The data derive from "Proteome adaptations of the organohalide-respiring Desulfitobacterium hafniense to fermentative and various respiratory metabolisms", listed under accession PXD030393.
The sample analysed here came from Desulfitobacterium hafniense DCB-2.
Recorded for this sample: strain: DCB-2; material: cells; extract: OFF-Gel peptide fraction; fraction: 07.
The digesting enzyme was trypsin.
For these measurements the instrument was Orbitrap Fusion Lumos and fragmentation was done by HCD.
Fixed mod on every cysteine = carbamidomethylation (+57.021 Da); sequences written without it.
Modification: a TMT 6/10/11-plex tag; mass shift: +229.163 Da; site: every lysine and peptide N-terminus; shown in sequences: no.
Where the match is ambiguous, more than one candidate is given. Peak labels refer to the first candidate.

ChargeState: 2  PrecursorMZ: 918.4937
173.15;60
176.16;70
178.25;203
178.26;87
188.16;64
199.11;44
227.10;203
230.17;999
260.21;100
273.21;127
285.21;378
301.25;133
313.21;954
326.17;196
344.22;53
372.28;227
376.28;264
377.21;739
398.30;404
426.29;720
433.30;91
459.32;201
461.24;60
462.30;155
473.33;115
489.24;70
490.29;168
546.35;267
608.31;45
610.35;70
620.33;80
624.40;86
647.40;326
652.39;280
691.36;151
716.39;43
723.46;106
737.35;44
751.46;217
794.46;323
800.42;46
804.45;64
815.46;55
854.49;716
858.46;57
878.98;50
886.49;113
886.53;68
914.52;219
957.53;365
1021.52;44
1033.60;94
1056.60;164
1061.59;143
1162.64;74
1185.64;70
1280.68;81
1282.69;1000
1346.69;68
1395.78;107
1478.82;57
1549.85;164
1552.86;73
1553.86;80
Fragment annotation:
* 376.28 = y1 +K
* 610.35 = y3 +SM[Oxidation]
* 858.46 = y5 +FT
* 1021.52 = y6 +Y
* 1346.69 = y9 +PEV
* 377.21 = b1 +M[Oxidation]
* 490.29 = b2 +I
* 716.39 = b4 +PE
* 815.46 = b5 +V
* 459.32 = y2-CH4SO
* 546.35 = y3-CH4SO
* 647.40 = y4-CH4SO
* 794.46 = y5-CH4SO
* 957.53 = y6-CH4SO
* 1056.60 = y7-CH4SO
* 1185.64 = y8-CH4SO
* 1282.69 = y9-CH4SO
* 1395.78 = y10-CH4SO
* 426.29 = b2-CH4SO
* 652.39 = b4-CH4SO
* 751.46 = b5-CH4SO
* 914.52 = b6-CH4SO
* 1061.59 = b7-CH4SO
* 1162.64 = b8-CH4SO
* 462.30 = a2
* 886.49 = precursor-CH4SO^2
* 230.17 = tag ion
Proposed sequence: M[Oxidation]IPEVYFTSM[Oxidation]K
Confidence: 90%
Modifications: oxidation on M1 and oxidation on M10; Mass error: +6.2 ppm; Taxon: Desulfitobacterium hafniense